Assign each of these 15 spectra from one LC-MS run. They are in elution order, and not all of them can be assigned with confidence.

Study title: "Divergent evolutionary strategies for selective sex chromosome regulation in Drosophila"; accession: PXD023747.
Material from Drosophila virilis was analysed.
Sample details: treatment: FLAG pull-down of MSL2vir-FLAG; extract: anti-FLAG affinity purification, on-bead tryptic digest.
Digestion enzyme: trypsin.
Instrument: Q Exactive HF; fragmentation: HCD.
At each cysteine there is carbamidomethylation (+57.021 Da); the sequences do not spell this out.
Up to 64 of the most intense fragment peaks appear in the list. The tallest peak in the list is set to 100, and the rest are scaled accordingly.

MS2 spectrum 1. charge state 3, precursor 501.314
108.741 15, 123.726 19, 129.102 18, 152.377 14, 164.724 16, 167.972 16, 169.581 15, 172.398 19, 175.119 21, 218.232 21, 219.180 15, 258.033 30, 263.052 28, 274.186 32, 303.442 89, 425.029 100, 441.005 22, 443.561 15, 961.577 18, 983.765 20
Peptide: none found

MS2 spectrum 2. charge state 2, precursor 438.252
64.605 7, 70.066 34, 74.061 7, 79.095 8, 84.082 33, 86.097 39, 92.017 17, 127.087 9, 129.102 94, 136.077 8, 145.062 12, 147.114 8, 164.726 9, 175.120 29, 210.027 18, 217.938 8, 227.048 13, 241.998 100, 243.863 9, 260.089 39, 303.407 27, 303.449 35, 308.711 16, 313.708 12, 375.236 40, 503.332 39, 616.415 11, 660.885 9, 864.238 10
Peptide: SGDLKVTR (90%)
Bonds covered: 5 of 7
Fragment ions:
64.605 7 [unassigned], 70.066 34 [unassigned], 74.061 7 [T immonium], 79.095 8 [unassigned], 84.082 33 [K-NH3 immonium], 86.097 39 [L/I immonium], 92.017 17 [unassigned], 127.087 9 [unassigned], 129.102 94 [unassigned], 136.077 8 [unassigned], 145.062 12 [b2], 147.114 8 [unassigned], 164.726 9 [unassigned], 175.120 29 [y1], 210.027 18 [unassigned], 217.938 8 [unassigned], 227.048 13 [unassigned], 241.998 100 [unassigned], 243.863 9 [unassigned], 260.089 39 [b3], 303.407 27 [unassigned], 303.449 35 [unassigned], 308.711 16 [y5^2+], 313.708 12 [unassigned], 375.236 40 [y3], 503.332 39 [y4], 616.415 11 [y5], 660.885 9 [unassigned], 864.238 10 [unassigned]

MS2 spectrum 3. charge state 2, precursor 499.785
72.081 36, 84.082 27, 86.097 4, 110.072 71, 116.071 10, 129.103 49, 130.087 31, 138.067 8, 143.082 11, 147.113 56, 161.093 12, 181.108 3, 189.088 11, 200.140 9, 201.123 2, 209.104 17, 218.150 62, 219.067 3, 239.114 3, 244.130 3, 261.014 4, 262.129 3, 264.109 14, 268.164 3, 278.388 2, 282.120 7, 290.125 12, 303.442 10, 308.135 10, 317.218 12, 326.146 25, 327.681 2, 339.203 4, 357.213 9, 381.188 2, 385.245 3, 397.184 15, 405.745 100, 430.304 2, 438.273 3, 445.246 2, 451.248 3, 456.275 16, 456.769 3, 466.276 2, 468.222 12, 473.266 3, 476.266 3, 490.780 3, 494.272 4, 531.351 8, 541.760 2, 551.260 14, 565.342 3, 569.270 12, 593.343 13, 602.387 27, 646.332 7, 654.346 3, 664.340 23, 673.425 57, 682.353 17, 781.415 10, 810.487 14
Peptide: none found

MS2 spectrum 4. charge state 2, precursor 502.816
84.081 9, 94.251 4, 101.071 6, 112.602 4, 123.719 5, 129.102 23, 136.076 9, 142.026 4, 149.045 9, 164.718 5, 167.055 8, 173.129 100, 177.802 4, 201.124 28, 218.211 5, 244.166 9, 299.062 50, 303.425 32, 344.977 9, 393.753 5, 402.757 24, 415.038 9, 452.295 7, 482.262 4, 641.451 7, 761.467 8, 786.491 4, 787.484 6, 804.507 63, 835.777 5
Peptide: TVYLRKPK (80%)
Fragment ions:
84.081 9 [K-NH3 immonium], 94.251 4 [unassigned], 101.071 6 [unassigned], 112.602 4 [unassigned], 123.719 5 [unassigned], 129.102 23 [y1-H2O], 136.076 9 [Y immonium], 142.026 4 [unassigned], 149.045 9 [unassigned], 164.718 5 [unassigned], 167.055 8 [unassigned], 173.129 100 [a2], 177.802 4 [unassigned], 201.124 28 [b2], 218.211 5 [unassigned], 244.166 9 [y2], 299.062 50 [unassigned], 303.425 32 [unassigned], 344.977 9 [unassigned], 393.753 5 [unassigned], 402.757 24 [y6^2+], 415.038 9 [unassigned], 452.295 7 [y7^2+], 482.262 4 [unassigned], 641.451 7 [y5], 761.467 8 [b6], 786.491 4 [unassigned], 787.484 6 [y6-NH3], 804.507 63 [y6], 835.777 5 [unassigned]

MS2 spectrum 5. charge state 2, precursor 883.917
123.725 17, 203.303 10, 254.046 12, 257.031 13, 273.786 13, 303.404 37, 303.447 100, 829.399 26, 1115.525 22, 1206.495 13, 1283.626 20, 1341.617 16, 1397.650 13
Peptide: SGGPAGGPAGAASPGGGMGTPR (60%)
Fragment ions:
123.725 17 [unassigned], 203.303 10 [unassigned], 254.046 12 [unassigned], 257.031 13 [unassigned], 273.786 13 [unassigned], 303.404 37 [unassigned], 303.447 100 [unassigned], 829.399 26 [y9], 1115.525 22 [y13], 1206.495 13 [unassigned], 1283.626 20 [y15], 1341.617 16 [unassigned], 1397.650 13 [y17]

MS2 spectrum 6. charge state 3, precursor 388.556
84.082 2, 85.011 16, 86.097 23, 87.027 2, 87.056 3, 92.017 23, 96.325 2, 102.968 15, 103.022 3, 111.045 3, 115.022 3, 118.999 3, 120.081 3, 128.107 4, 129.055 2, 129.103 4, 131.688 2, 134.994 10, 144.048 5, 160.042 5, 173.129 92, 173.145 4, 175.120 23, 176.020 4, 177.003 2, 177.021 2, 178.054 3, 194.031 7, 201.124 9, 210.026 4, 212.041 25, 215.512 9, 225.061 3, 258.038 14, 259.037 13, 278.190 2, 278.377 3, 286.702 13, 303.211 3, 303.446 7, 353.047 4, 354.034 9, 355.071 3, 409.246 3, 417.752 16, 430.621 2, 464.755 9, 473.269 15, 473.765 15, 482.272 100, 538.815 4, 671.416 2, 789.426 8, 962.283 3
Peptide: SIEFDRLKR (90%)
Bonds covered: 6 of 8
Fragment ions:
84.082 2 [K-NH3 immonium], 85.011 16 [unassigned], 86.097 23 [L/I immonium], 87.027 2 [unassigned], 87.056 3 [unassigned], 92.017 23 [unassigned], 96.325 2 [unassigned], 102.968 15 [unassigned], 103.022 3 [unassigned], 111.045 3 [unassigned], 115.022 3 [unassigned], 118.999 3 [unassigned], 120.081 3 [F immonium], 128.107 4 [unassigned], 129.055 2 [unassigned], 129.103 4 [unassigned], 131.688 2 [unassigned], 134.994 10 [unassigned], 144.048 5 [unassigned], 160.042 5 [unassigned], 173.129 92 [a2], 173.145 4 [unassigned], 175.120 23 [y1], 176.020 4 [unassigned], 177.003 2 [unassigned], 177.021 2 [unassigned], 178.054 3 [unassigned], 194.031 7 [unassigned], 201.124 9 [b2], 210.026 4 [unassigned], 212.041 25 [unassigned], 215.512 9 [unassigned], 225.061 3 [unassigned], 258.038 14 [unassigned], 259.037 13 [unassigned], 278.190 2 [y4-NH3^2+], 278.377 3 [unassigned], 286.702 13 [y4^2+], 303.211 3 [y2], 303.446 7 [unassigned], 353.047 4 [unassigned], 354.034 9 [unassigned], 355.071 3 [unassigned], 409.246 3 [unassigned], 417.752 16 [y6^2+], 430.621 2 [unassigned], 464.755 9 [unassigned], 473.269 15 [y7-H2O^2+], 473.765 15 [y7-NH3^2+], 482.272 100 [y7^2+], 538.815 4 [y8^2+], 671.416 2 [unassigned], 789.426 8 [unassigned], 962.283 3 [unassigned]

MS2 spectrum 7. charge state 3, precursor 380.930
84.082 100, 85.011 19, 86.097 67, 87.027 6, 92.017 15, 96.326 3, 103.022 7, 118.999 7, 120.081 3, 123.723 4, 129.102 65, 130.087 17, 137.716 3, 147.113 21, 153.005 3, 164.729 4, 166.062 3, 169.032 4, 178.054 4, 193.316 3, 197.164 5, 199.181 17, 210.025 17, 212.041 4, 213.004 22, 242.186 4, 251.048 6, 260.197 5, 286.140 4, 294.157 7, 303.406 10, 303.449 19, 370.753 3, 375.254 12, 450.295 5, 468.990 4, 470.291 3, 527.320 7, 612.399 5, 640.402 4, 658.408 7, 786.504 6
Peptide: KLIKDGLIIK (90%)
Bonds covered: 5 of 9
Fragment ions:
84.082 100 [K-NH3 immonium], 85.011 19 [unassigned], 86.097 67 [L/I immonium], 87.027 6 [unassigned], 92.017 15 [unassigned], 96.326 3 [unassigned], 103.022 7 [unassigned], 118.999 7 [unassigned], 120.081 3 [unassigned], 123.723 4 [unassigned], 129.102 65 [y1-H2O], 130.087 17 [y1-NH3], 137.716 3 [unassigned], 147.113 21 [y1], 153.005 3 [unassigned], 164.729 4 [unassigned], 166.062 3 [unassigned], 169.032 4 [unassigned], 178.054 4 [unassigned], 193.316 3 [unassigned], 197.164 5 [unassigned], 199.181 17 [unassigned], 210.025 17 [unassigned], 212.041 4 [unassigned], 213.004 22 [unassigned], 242.186 4 [b2], 251.048 6 [unassigned], 260.197 5 [y2], 286.140 4 [int DGL], 294.157 7 [unassigned], 303.406 10 [unassigned], 303.449 19 [unassigned], 370.753 3 [unassigned], 375.254 12 [precursor-NH3^3+], 450.295 5 [y8^2+], 468.990 4 [unassigned], 470.291 3 [unassigned], 527.320 7 [unassigned], 612.399 5 [unassigned], 640.402 4 [y6-H2O], 658.408 7 [y6], 786.504 6 [y7]

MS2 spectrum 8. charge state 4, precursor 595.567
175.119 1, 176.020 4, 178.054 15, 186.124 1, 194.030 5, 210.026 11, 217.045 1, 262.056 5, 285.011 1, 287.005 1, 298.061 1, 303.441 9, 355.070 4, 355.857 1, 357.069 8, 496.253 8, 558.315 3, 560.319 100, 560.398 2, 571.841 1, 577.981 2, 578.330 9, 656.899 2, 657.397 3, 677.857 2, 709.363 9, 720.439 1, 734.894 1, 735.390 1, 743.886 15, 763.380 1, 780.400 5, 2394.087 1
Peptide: RDVKKPFSTEPSNLANVSSFR (90%)
Bonds covered: 5 of 20
Fragment ions:
175.119 1 [y1], 176.020 4 [unassigned], 178.054 15 [unassigned], 186.124 1 [unassigned], 194.030 5 [unassigned], 210.026 11 [unassigned], 217.045 1 [unassigned], 262.056 5 [unassigned], 285.011 1 [unassigned], 287.005 1 [unassigned], 298.061 1 [unassigned], 303.441 9 [unassigned], 355.070 4 [unassigned], 355.857 1 [unassigned], 357.069 8 [unassigned], 496.253 8 [y4], 558.315 3 [unassigned], 560.319 100 [unassigned], 560.398 2 [unassigned], 571.841 1 [unassigned], 577.981 2 [unassigned], 578.330 9 [unassigned], 656.899 2 [unassigned], 657.397 3 [unassigned], 677.857 2 [b12-H2O^2+], 709.363 9 [y6], 720.439 1 [unassigned], 734.894 1 [unassigned], 735.390 1 [unassigned], 743.886 15 [b13^2+], 763.380 1 [y7-NH3], 780.400 5 [y7], 2394.087 1 [unassigned]

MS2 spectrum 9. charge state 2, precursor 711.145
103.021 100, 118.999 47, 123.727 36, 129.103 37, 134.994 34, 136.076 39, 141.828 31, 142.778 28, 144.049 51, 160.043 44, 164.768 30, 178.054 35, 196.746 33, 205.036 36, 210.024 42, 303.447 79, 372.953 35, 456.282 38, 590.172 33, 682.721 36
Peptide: unidentified

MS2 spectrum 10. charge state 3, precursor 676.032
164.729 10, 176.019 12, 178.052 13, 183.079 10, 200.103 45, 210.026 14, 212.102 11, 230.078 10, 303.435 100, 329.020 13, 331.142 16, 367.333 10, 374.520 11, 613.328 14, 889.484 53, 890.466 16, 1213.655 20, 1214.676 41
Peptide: AQMLAQGLPNIPVTDSSRK (60%)
Fragment ions:
164.729 10 [unassigned], 176.019 12 [unassigned], 178.052 13 [unassigned], 183.079 10 [b2-NH3], 200.103 45 [b2], 210.026 14 [unassigned], 212.102 11 [unassigned], 230.078 10 [unassigned], 303.435 100 [unassigned], 329.020 13 [unassigned], 331.142 16 [b3], 367.333 10 [unassigned], 374.520 11 [unassigned], 613.328 14 [unassigned], 889.484 53 [y8], 890.466 16 [unassigned], 1213.655 20 [y11], 1214.676 41 [unassigned]

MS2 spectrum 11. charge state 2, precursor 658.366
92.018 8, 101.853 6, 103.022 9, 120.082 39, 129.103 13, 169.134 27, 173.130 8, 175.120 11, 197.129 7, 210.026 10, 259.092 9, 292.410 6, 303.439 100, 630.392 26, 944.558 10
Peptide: EELSNILTQLR (85%)
Bonds covered: 4 of 10
Fragment ions:
92.018 8 [unassigned], 101.853 6 [unassigned], 103.022 9 [unassigned], 120.082 39 [unassigned], 129.103 13 [unassigned], 169.134 27 [unassigned], 173.130 8 [unassigned], 175.120 11 [y1], 197.129 7 [unassigned], 210.026 10 [unassigned], 259.092 9 [b2], 292.410 6 [unassigned], 303.439 100 [unassigned], 630.392 26 [y5], 944.558 10 [y8]

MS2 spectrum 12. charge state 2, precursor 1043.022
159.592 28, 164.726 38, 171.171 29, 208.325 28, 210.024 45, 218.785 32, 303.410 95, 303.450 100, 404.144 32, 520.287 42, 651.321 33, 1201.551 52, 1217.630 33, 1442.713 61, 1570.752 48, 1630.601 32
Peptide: IAAMQQLQSFSTQMPFTR (90%)
Bonds covered: 5 of 17
Fragment ions:
159.592 28 [unassigned], 164.726 38 [unassigned], 171.171 29 [unassigned], 208.325 28 [unassigned], 210.024 45 [unassigned], 218.785 32 [unassigned], 303.410 95 [unassigned], 303.450 100 [unassigned], 404.144 32 [unassigned], 520.287 42 [y4], 651.321 33 [y5], 1201.551 52 [y10], 1217.630 33 [unassigned], 1442.713 61 [y12], 1570.752 48 [y13], 1630.601 32 [unassigned]

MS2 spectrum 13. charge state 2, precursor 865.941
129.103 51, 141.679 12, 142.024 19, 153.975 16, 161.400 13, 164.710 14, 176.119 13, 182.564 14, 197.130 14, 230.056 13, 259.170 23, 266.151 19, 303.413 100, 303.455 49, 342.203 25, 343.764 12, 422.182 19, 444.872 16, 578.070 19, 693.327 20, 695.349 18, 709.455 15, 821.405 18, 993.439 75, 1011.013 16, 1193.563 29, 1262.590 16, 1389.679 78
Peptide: unknown

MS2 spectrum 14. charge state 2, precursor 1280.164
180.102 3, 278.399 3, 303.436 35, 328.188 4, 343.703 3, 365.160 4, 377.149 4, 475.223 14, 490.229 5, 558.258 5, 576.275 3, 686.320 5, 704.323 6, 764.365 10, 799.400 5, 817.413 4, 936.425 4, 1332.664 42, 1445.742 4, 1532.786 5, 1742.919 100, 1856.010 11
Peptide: no confident match

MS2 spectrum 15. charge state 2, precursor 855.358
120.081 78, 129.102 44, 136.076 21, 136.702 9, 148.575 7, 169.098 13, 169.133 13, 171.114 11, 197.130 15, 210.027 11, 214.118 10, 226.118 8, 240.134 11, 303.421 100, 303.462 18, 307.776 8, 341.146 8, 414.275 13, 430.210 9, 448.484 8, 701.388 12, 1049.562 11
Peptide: none found